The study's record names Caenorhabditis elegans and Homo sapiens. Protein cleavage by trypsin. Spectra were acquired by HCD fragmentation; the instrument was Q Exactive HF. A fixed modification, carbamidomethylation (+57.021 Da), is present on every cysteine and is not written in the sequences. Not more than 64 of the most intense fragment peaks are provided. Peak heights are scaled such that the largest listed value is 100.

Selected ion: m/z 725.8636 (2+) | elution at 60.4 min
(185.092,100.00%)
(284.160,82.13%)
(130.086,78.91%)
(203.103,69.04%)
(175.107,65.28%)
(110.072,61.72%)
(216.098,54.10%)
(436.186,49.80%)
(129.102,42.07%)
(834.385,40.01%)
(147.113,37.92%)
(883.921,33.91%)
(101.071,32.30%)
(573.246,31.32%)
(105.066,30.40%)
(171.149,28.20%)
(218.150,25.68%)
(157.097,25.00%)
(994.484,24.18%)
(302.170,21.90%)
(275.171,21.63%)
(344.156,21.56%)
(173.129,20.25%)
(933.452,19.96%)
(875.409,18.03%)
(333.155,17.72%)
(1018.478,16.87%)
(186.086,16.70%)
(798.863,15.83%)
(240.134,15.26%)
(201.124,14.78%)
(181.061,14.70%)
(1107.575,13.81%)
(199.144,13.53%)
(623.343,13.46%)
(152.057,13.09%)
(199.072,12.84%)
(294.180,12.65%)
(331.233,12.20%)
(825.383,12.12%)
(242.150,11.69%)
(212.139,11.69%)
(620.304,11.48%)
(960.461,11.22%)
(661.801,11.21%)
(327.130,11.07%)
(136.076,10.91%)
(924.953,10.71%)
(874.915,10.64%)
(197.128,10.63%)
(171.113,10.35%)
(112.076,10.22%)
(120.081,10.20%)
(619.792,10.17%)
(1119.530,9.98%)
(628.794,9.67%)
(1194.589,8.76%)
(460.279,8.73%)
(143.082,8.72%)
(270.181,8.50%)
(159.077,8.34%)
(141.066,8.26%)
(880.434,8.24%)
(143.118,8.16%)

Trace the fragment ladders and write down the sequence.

Converting the precursor at m/z 725.8636 (2+) to neutral mass gives 1449.713 Da.

y series from the C-terminal end, starting value H2O + H+ (19.018):
y1 147.113: +128.095 = K
y2 218.150: +71.037 = A
y3 331.233: +113.083 = L/I
y4 460.279: +129.046 = E
y5 623.343: +163.064 = Y
y7 880.434: +257.091 = a gap that fits C(+57.02) + P, or E + Q (order open)
y8 994.484: +114.050 = N
y9 1107.575: +113.091 = L/I
Intact peptide (MH+) less the final y ion: 343.14 = residues not identified by this step

Starting from a proton (1.007), the b series reads from the N-terminus:
b2 216.098: +215.091 = a gap that fits N + T, or Q + S (order open)
b3 344.156: +128.058 = Q

Putting the steps together: <gap 215.091>QLN<gap 257.091>YELAK. This is not a full sequence. Each L may be isoleucine.

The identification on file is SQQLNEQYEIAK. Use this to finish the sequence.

215.091 Da is SQ, whose residues add up to 215.091.
257.091 Da is EQ, whose residues add up to 257.101.
The whole peptide comes to 1449.710 Da, against 1449.713 measured.

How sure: 0.99
Assignments: 101.071 is imm Q, 129.102 is y1-H2O, 130.086 is y1-NH3, 136.076 is imm Y, 147.113 is y1, 199.072 is b2-NH3, 201.124 is y2-NH3, 216.098 is b2, 218.150 is y2, 327.130 is b3-NH3, 331.233 is y3, 344.156 is b3, 460.279 is y4, 623.343 is y5, 880.434 is y7, 994.484 is y8, 1107.575 is y9